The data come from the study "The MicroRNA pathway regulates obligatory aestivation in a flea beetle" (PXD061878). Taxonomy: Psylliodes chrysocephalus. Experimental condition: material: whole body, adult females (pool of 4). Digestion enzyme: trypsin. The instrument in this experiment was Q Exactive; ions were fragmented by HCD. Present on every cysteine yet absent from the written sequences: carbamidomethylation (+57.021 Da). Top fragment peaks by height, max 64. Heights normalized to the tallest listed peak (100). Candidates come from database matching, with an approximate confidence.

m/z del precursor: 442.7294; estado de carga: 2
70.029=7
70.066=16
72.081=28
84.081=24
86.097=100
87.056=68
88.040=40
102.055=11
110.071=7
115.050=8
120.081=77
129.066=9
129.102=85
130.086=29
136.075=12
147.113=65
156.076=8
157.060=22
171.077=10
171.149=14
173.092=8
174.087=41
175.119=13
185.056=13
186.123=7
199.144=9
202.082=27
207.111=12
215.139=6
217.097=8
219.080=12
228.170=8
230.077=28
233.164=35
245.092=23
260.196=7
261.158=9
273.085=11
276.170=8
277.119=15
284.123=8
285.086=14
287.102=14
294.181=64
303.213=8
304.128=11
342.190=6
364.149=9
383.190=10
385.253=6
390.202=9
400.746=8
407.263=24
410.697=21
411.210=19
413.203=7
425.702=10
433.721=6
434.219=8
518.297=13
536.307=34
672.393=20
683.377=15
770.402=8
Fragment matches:
y_1 +K 147.113
y_2 +F 294.181
y_3 +I 407.263
y_4 +E 536.307
y_5 +F 683.377
y_5^2+ 342.190
y_6 +S 770.402
b_2 +NS 202.082
y_1-H2O 129.102
y_1-NH3 130.086
y_2-H2O 276.170
y_4-H2O 518.297
b_2-NH3 185.056
a_1 87.056
a_2 174.087
parent-H2O^2+ 433.721
parent-NH3^2+ 434.219
internal IF-CO 233.164
internal IF 261.158
internal FE 277.119
internal SFE 364.149
internal FEI 390.202
imm(K-NH3) 84.081
imm(L/I) 86.097
imm(E) 102.055
imm(F) 120.081
Candidate peptides:
  NSFEIFK: almost certain
Modifications: none
Precursor error: +0.3 ppm
Intensity explained: 62%
Cleavages seen: 6 of 6
From protein: MD-2-related lipid-recognition domain-containing protein (PSYICH_LOCUS2449, A0A9P0CLE4)
Protein's organism: Psylliodes chrysocephalus